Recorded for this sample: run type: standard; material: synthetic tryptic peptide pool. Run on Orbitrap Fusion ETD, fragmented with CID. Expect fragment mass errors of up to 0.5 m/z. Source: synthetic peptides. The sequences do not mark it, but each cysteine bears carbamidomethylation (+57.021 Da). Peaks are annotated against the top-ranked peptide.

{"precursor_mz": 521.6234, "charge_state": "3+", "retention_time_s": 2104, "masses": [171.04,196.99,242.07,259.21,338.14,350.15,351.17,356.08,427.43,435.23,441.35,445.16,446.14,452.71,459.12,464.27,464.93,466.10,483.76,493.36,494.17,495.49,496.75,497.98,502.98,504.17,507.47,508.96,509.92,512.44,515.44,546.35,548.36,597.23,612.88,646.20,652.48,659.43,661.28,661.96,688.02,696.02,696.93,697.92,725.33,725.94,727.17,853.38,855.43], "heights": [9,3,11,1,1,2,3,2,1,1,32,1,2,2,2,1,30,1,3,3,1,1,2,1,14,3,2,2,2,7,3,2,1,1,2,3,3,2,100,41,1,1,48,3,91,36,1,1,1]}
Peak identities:
ion	m/z
y5	546.35
y9(2+)	483.76
y11(2+) +EE	612.88
y12(2+) +P	661.28
y12(3+)	441.35
y14(3+) +AI	502.98
b3 +GAI	242.07
y12-18(2+)	652.48
Potential peptides:
1) GAIPEEIGHLTGLQK 95%
Mods: none; Peptide ends: one end was not made by the enzyme; Order taken from the database: A2-I3, I7-L10, T11-K15